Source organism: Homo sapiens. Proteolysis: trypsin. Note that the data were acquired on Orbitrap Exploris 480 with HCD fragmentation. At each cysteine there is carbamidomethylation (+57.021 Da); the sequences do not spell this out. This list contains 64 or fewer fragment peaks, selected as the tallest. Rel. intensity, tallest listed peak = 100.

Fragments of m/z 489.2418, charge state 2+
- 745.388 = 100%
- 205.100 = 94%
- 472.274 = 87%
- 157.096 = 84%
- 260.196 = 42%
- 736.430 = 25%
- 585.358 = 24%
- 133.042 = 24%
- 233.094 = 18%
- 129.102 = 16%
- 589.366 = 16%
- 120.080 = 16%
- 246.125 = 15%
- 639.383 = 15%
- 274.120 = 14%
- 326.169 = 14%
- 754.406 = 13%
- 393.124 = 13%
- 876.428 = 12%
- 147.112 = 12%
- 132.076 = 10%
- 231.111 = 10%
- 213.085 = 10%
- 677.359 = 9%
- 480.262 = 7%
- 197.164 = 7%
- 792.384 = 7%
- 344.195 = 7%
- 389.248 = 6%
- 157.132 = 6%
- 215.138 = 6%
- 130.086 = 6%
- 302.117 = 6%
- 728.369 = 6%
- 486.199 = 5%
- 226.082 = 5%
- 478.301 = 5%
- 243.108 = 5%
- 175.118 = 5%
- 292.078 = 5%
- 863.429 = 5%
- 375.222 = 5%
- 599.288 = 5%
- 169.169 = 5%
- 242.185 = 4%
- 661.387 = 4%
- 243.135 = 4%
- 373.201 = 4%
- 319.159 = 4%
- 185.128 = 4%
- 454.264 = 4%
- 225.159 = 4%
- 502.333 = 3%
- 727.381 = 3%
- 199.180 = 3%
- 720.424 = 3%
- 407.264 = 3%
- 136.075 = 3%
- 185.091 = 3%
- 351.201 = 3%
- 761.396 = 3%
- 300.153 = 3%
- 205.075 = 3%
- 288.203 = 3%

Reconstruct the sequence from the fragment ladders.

In neutral form, the 2+ precursor at m/z 489.2418 has a mass of 976.469 Da.

y ladder as read from the C-terminus, with water plus a proton (19.018) as the base:
y1 147.112: +128.094 = K
y2 260.196: +113.084 = L/I
y3 375.222: +115.026 = D
y4 472.274: +97.052 = P
y5 585.358: +113.084 = L/I
y6 745.388: +160.030 = C(+57.02)
y7 876.428: +131.040 = M
Last y ion to MH+: 101.05 = T

b-ion ladder, read starting at the N-terminus, from a single proton (1.007):
b2 233.094: +232.087 = a gap, perhaps M + T
b3 393.124: +160.030 = C(+57.02)

Matched peptide: TMCLPDLK. Calculated mass: 976.472 Da. Caveat: nothing in these steps tells L from I.

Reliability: confident, 99%
Peaks accounted for: y6 745.388 | a2 205.100 | y4 472.274 | y2 260.196 | y5 585.358 | immonium C(cam) 133.042 | b2 233.094 | y1-H2O 129.102 | internal CL-CO 246.125 | internal CL 274.120 | internal LPD 326.169 | b3 393.124 | y7 876.428 | y1 147.112 | internal PD 213.085 | y1-NH3 130.086 | internal CLPD 486.199 | internal MC 292.078 | y3 375.222 | y2-H2O 242.185 | y6^2 373.201 | y4-H2O 454.264 | y6-H2O 727.381 | internal PD-CO 185.091